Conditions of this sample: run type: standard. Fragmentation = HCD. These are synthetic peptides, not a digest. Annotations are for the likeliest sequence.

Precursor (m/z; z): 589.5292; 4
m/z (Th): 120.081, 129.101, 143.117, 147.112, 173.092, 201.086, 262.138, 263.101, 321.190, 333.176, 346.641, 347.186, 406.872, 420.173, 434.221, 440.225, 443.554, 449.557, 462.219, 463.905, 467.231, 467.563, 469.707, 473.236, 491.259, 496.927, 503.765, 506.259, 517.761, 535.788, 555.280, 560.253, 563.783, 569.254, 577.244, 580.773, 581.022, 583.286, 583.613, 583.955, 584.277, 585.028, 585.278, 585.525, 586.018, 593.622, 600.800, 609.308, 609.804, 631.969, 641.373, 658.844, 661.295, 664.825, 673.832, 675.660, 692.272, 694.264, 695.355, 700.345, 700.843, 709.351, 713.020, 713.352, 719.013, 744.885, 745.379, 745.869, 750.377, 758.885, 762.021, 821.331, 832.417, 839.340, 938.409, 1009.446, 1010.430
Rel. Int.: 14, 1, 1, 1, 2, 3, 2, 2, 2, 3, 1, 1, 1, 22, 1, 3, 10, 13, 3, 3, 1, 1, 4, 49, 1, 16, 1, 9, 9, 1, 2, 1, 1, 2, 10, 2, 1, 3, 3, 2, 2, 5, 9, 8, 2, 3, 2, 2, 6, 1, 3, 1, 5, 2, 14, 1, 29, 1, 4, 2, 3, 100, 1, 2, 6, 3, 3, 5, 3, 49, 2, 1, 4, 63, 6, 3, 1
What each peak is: 147.11 (y1), 262.14 (y2), 333.18 (y3), 462.22 (y4), 577.24 (y5), 692.27 (y6), 346.64 (y6++), 839.34 (y7), 420.17 (y7++), 938.41 (y8), 469.71 (y8++), 1009.45 (y9), 569.25 (y10++), 661.30 (y12++), 719.01 (y19+++), 762.02 (y20+++), 201.09 (b2), 347.19 (b6++), 517.76 (b9++), 609.80 (b11++), 406.87 (b11+++), 673.83 (b12++), 449.56 (b12+++), 709.35 (b13++), 473.24 (b13+++), 758.89 (b14++), 506.26 (b14+++), 832.42 (b15++), 555.28 (b15+++), 593.62 (b16+++), 631.97 (b17+++), 129.10 (y1-H2O), 821.33 (y7-H2O), 560.25 (y10-H2O++), 440.23 (b8-H2O++), 600.80 (b11-H2O++), 664.83 (b12-H2O++), 700.35 (b13-H2O++), 700.84 (b13-NH3++), 750.38 (b14-NH3++), 173.09 (a2), 585.03 (precursor-H2O++++), 585.28 (precursor-NH3++++), 263.10 (FD internal), 120.08 (immonium F), 585.53 (precursor-NH3++++ iso1)
Peptide candidates:
1) AELNKHFGHPSQAVFDDEADK	confident, 99%
Theoretical neutral mass: 2354.0927 Da; Bonds covered: 14 of 20